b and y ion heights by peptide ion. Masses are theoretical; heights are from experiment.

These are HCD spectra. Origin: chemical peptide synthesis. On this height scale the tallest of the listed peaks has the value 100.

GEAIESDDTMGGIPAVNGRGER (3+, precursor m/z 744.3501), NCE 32
mz = 175.119 | intensity = 8 | ann = y1
mz = 187.071 | intensity = 33 | ann = b2
mz = 258.108 | intensity = 45 | ann = b3
mz = 361.183 | intensity = 1 | ann = y3
mz = 371.193 | intensity = 3 | ann = b4
mz = 394.212 | intensity = 2 | ann = y7++
mz = 478.257 | intensity = 17 | ann = y9++
mz = 563.310 | intensity = 8 | ann = y11++
mz = 591.821 | intensity = 21 | ann = y12++
mz = 657.341 | intensity = 15 | ann = y13++
mz = 707.865 | intensity = 42 | ann = y14++
mz = 765.378 | intensity = 37 | ann = y15++
mz = 822.892 | intensity = 20 | ann = y16++
mz = 866.408 | intensity = 75 | ann = y17++
mz = 930.929 | intensity = 100 | ann = y18++
mz = 955.507 | intensity = 10 | ann = y9
mz = 987.471 | intensity = 22 | ann = y19++
mz = 1022.989 | intensity = 16 | ann = y20++

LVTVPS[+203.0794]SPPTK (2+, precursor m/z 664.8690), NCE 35
mz = 213.160 | intensity = 59 | ann = b2
mz = 248.160 | intensity = 1 | ann = y2
mz = 314.207 | intensity = 43 | ann = b3
mz = 345.213 | intensity = 7 | ann = y3
mz = 413.276 | intensity = 2 | ann = b4
mz = 442.266 | intensity = 100 | ann = y4
mz = 458.735 | intensity = 6 | ann = y7++
mz = 529.298 | intensity = 19 | ann = y5
mz = 819.409 | intensity = 2 | ann = y6
mz = 916.462 | intensity = 23 | ann = y7
mz = 1116.578 | intensity = 2 | ann = y9

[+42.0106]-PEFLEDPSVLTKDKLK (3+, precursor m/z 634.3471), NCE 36
mz = 147.113 | intensity = 18 | ann = y1
mz = 260.197 | intensity = 13 | ann = y2
mz = 269.113 | intensity = 100 | ann = b2
mz = 388.292 | intensity = 15 | ann = y3
mz = 416.182 | intensity = 27 | ann = b3
mz = 472.811 | intensity = 3 | ann = y8++
mz = 503.319 | intensity = 12 | ann = y4
mz = 516.327 | intensity = 5 | ann = y9++
mz = 564.853 | intensity = 82 | ann = y10++
mz = 622.366 | intensity = 17 | ann = y11++
mz = 631.414 | intensity = 14 | ann = y5
mz = 686.888 | intensity = 16 | ann = y12++
mz = 732.461 | intensity = 22 | ann = y6
mz = 743.430 | intensity = 12 | ann = y13++
mz = 816.964 | intensity = 8 | ann = y14++
mz = 845.545 | intensity = 32 | ann = y7
mz = 944.614 | intensity = 9 | ann = y8
mz = 1031.646 | intensity = 12 | ann = y9
mz = 1128.699 | intensity = 37 | ann = y10
mz = 1243.726 | intensity = 6 | ann = y11
mz = 1372.768 | intensity = 6 | ann = y12

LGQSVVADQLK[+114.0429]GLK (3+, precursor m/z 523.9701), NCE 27
mz = 147.113 | intensity = 45 | ann = y1
mz = 159.113 | intensity = 14 | ann = y3++
mz = 171.113 | intensity = 42 | ann = b2
mz = 260.197 | intensity = 7 | ann = y2
mz = 299.171 | intensity = 18 | ann = b3
mz = 317.218 | intensity = 52 | ann = y3
mz = 336.724 | intensity = 7 | ann = y5++
mz = 386.203 | intensity = 7 | ann = b4
mz = 458.267 | intensity = 11 | ann = y7++
mz = 485.272 | intensity = 36 | ann = b5
mz = 493.785 | intensity = 27 | ann = y8++
mz = 543.319 | intensity = 38 | ann = y9++
mz = 559.356 | intensity = 64 | ann = y4
mz = 584.340 | intensity = 26 | ann = b6
mz = 592.854 | intensity = 14 | ann = y10++
mz = 636.370 | intensity = 29 | ann = y11++
mz = 655.377 | intensity = 11 | ann = b7
mz = 700.399 | intensity = 20 | ann = y12++
mz = 728.910 | intensity = 100 | ann = y13++
mz = 770.404 | intensity = 8 | ann = b8
mz = 800.499 | intensity = 28 | ann = y6
mz = 898.463 | intensity = 18 | ann = b9
mz = 915.526 | intensity = 48 | ann = y7
mz = 986.563 | intensity = 71 | ann = y8
mz = 1085.631 | intensity = 38 | ann = y9
mz = 1271.732 | intensity = 6 | ann = y11

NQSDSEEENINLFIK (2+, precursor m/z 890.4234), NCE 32
mz = 147.113 | intensity = 23 | ann = y1
mz = 243.109 | intensity = 100 | ann = b2
mz = 260.197 | intensity = 27 | ann = y2
mz = 330.141 | intensity = 13 | ann = b3
mz = 407.265 | intensity = 47 | ann = y3
mz = 445.168 | intensity = 7 | ann = b4
mz = 520.349 | intensity = 21 | ann = y4
mz = 634.392 | intensity = 54 | ann = y5
mz = 747.476 | intensity = 18 | ann = y6
mz = 861.519 | intensity = 37 | ann = y7
mz = 990.562 | intensity = 37 | ann = y8
mz = 1119.604 | intensity = 43 | ann = y9
mz = 1248.647 | intensity = 18 | ann = y10
mz = 1335.679 | intensity = 35 | ann = y11
mz = 1450.706 | intensity = 22 | ann = y12
mz = 1537.738 | intensity = 64 | ann = y13

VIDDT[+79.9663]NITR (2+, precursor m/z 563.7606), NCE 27
mz = 175.119 | intensity = 6 | ann = y1
mz = 213.160 | intensity = 24 | ann = b2
mz = 276.167 | intensity = 9 | ann = y2
mz = 328.187 | intensity = 4 | ann = b3
mz = 389.251 | intensity = 4 | ann = y3
mz = 443.214 | intensity = 2 | ann = b4
mz = 457.684 | intensity = 3 | ann = y7++
mz = 503.294 | intensity = 7 | ann = y4
mz = 514.226 | intensity = 11 | ann = y8++
mz = 684.308 | intensity = 3 | ann = y5
mz = 799.335 | intensity = 11 | ann = y6
mz = 914.362 | intensity = 100 | ann = y7
mz = 1027.446 | intensity = 12 | ann = y8

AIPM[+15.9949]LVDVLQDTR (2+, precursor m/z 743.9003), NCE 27
mz = 185.128 | intensity = 1 | ann = b2
mz = 276.167 | intensity = 5 | ann = y2
mz = 519.252 | intensity = 2 | ann = y4
mz = 632.336 | intensity = 3 | ann = y5
mz = 651.840 | intensity = 100 | ann = y11++
mz = 731.405 | intensity = 2 | ann = y6
mz = 846.432 | intensity = 6 | ann = y7
mz = 945.500 | intensity = 4 | ann = y8
mz = 1058.584 | intensity = 5 | ann = y9
mz = 1302.672 | intensity = 3 | ann = y11

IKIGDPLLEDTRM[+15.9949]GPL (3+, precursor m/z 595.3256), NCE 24
mz = 132.102 | intensity = 28 | ann = y1
mz = 229.155 | intensity = 52 | ann = y2
mz = 242.186 | intensity = 20 | ann = b2
mz = 286.176 | intensity = 17 | ann = y3
mz = 312.689 | intensity = 16 | ann = b6++
mz = 345.684 | intensity = 5 | ann = y6++
mz = 355.270 | intensity = 5 | ann = b3
mz = 369.231 | intensity = 23 | ann = b7++
mz = 403.197 | intensity = 6 | ann = y7++
mz = 425.773 | intensity = 41 | ann = b8++
mz = 433.212 | intensity = 8 | ann = y4
mz = 467.719 | intensity = 19 | ann = y8++
mz = 490.295 | intensity = 25 | ann = b9++
mz = 524.261 | intensity = 33 | ann = y9++
mz = 527.319 | intensity = 20 | ann = b5
mz = 547.808 | intensity = 11 | ann = b10++
mz = 598.332 | intensity = 5 | ann = b11++
mz = 624.372 | intensity = 27 | ann = b6
mz = 629.329 | intensity = 12 | ann = y11++
mz = 676.383 | intensity = 17 | ann = b12++
mz = 690.360 | intensity = 25 | ann = y6
mz = 737.456 | intensity = 89 | ann = b7
mz = 749.900 | intensity = 20 | ann = b13++
mz = 771.895 | intensity = 14 | ann = y14++
mz = 778.411 | intensity = 100 | ann = b14++
mz = 805.387 | intensity = 61 | ann = y7
mz = 826.937 | intensity = 11 | ann = b15++
mz = 850.540 | intensity = 33 | ann = b8
mz = 934.430 | intensity = 72 | ann = y8
mz = 979.582 | intensity = 16 | ann = b9
mz = 1047.514 | intensity = 27 | ann = y9

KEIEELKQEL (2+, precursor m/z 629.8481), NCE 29
mz = 132.102 | intensity = 17 | ann = y1
mz = 258.145 | intensity = 17 | ann = b2
mz = 261.145 | intensity = 12 | ann = y2
mz = 371.229 | intensity = 28 | ann = b3
mz = 389.203 | intensity = 23 | ann = y3
mz = 435.750 | intensity = 2 | ann = b7++
mz = 499.779 | intensity = 27 | ann = b8++
mz = 500.271 | intensity = 37 | ann = b4
mz = 501.279 | intensity = 2 | ann = y8++
mz = 517.298 | intensity = 41 | ann = y4
mz = 564.301 | intensity = 100 | ann = b9++
mz = 629.314 | intensity = 31 | ann = b5
mz = 742.398 | intensity = 70 | ann = b6
mz = 759.425 | intensity = 32 | ann = y6
mz = 870.493 | intensity = 69 | ann = b7
mz = 888.467 | intensity = 30 | ann = y7
mz = 998.552 | intensity = 23 | ann = b8
mz = 1001.551 | intensity = 44 | ann = y8
mz = 1127.594 | intensity = 3 | ann = b9
mz = 1130.594 | intensity = 29 | ann = y9

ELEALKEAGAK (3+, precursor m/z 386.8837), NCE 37
mz = 147.113 | intensity = 86 | ann = y1
mz = 218.150 | intensity = 27 | ann = y2
mz = 243.134 | intensity = 15 | ann = b2
mz = 275.171 | intensity = 54 | ann = y3
mz = 302.177 | intensity = 18 | ann = y6++
mz = 346.208 | intensity = 87 | ann = y4
mz = 358.719 | intensity = 16 | ann = y7++
mz = 394.237 | intensity = 12 | ann = y8++
mz = 458.759 | intensity = 2 | ann = y9++
mz = 475.251 | intensity = 100 | ann = y5
mz = 603.346 | intensity = 95 | ann = y6
mz = 716.430 | intensity = 18 | ann = y7
mz = 787.467 | intensity = 6 | ann = y8

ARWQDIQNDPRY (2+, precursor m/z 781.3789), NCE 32
mz = 228.146 | intensity = 2 | ann = b2
mz = 435.235 | intensity = 100 | ann = y3
mz = 657.310 | intensity = 16 | ann = b5
mz = 770.394 | intensity = 2 | ann = b6
mz = 905.448 | intensity = 3 | ann = y7
mz = 1012.496 | intensity = 2 | ann = b8
mz = 1020.474 | intensity = 2 | ann = y8
mz = 1127.523 | intensity = 82 | ann = b9
mz = 1334.612 | intensity = 1 | ann = y10

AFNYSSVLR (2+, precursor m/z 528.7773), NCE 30
mz = 175.119 | intensity = 7 | ann = y1
mz = 219.113 | intensity = 26 | ann = b2
mz = 288.203 | intensity = 6 | ann = y2
mz = 333.156 | intensity = 15 | ann = b3
mz = 387.271 | intensity = 4 | ann = y3
mz = 419.725 | intensity = 1 | ann = y7++
mz = 474.303 | intensity = 21 | ann = y4
mz = 493.259 | intensity = 2 | ann = y8++
mz = 496.219 | intensity = 2 | ann = b4
mz = 561.336 | intensity = 65 | ann = y5
mz = 724.399 | intensity = 49 | ann = y6
mz = 838.442 | intensity = 100 | ann = y7
mz = 985.510 | intensity = 2 | ann = y8

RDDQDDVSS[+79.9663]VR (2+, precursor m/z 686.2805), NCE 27
mz = 175.119 | intensity = 45 | ann = y1
mz = 272.135 | intensity = 17 | ann = b2
mz = 274.187 | intensity = 100 | ann = y2
mz = 387.162 | intensity = 56 | ann = b3
mz = 441.186 | intensity = 7 | ann = y3
mz = 515.221 | intensity = 4 | ann = b4
mz = 528.218 | intensity = 7 | ann = y4
mz = 627.286 | intensity = 27 | ann = y5
mz = 630.248 | intensity = 52 | ann = b5
mz = 742.313 | intensity = 23 | ann = y6
mz = 745.275 | intensity = 92 | ann = b6
mz = 844.343 | intensity = 21 | ann = b7
mz = 931.375 | intensity = 9 | ann = b8
mz = 985.399 | intensity = 4 | ann = y8
mz = 1098.374 | intensity = 4 | ann = b9
mz = 1197.442 | intensity = 4 | ann = b10